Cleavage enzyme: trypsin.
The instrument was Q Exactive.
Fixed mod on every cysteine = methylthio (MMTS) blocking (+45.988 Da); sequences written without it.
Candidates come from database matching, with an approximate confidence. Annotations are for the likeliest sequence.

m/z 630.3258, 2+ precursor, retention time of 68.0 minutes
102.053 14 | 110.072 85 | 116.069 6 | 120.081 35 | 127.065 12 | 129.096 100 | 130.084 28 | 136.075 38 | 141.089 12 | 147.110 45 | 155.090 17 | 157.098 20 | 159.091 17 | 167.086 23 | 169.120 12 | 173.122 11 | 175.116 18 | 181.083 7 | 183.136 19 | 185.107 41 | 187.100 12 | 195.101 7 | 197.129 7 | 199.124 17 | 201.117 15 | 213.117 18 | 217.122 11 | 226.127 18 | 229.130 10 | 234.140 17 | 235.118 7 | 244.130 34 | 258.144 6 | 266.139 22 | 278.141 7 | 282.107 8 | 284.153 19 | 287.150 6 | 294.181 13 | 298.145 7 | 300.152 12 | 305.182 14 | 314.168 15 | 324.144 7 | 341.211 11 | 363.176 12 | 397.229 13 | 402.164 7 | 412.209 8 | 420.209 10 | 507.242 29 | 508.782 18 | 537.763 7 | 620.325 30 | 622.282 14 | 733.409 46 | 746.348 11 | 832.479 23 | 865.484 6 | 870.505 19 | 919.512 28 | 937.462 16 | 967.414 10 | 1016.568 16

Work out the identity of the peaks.
130.084 (y1-NH3+) | 305.182 (y3+) | 420.209 (y4+) | 507.242 (y5+) | 508.782 (y10++) | 620.325 (y6+) | 733.409 (y7+) | 832.479 (y8+) | 919.512 (y9+) | 937.462 (b10-H2O+) | 1016.568 (y10+)

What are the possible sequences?
AGDPSVLISDASK
Chance of being right: 0.99

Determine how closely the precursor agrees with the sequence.
The calculated m/z equals 630.3275; accordingly, the error equals -2.7 ppm.

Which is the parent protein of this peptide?
UDP-glucose 4-epimerase (galE, Q9K5D5), residues 290 to 302; it is shared, with other genes numbering 6.

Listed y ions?
y3, y4, y5, y6, y7, y8, y9 and y10.